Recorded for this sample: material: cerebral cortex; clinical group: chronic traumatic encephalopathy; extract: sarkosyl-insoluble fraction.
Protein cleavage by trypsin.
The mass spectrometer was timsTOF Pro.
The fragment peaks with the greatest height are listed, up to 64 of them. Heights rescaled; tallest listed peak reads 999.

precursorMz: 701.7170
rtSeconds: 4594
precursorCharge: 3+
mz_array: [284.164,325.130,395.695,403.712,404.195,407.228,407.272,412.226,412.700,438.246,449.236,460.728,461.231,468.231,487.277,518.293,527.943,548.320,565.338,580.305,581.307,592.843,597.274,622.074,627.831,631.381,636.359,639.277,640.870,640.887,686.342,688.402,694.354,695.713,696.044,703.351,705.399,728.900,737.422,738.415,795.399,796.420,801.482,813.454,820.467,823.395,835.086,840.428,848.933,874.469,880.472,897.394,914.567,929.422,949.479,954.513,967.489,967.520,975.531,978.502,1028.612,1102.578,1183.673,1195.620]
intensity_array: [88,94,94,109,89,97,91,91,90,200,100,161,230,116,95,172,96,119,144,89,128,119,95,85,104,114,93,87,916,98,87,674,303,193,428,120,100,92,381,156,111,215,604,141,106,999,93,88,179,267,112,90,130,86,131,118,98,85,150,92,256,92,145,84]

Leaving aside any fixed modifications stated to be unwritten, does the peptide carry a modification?
Modifications to report: none.

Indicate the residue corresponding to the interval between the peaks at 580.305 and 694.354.
The peaks are 114.049 apart, matching asparagine (N) with residue mass 114.043.

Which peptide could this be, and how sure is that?
HSIELNEPPLVHTAASLFK (prob. 99%)

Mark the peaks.
y3 407.27, b8 2+ 460.73, y9 2+ 487.28, internal PLVHT 548.32, y5 565.34, b5 580.31, y6 636.36, y12 2+ 640.87, b6 694.35, prec-H2O 3+ 695.71, prec-NH3 3+ 696.04, y13 2+ 705.40, y7 737.42, a7 795.40, b15-H2O 2+ 796.42, b7 823.40, b16-NH3 2+ 840.43, b16 2+ 848.93, y8 874.47, y11 1183.67

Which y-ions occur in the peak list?
y3, y5, y6, y7, y8, y9, y11, y12 and y13.

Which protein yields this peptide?
Proteasome subunit beta type-6 (PSMB6, P28072), residues 100 to 118.

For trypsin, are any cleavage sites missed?
None.

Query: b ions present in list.
b5, b6, b7, b8 and b16.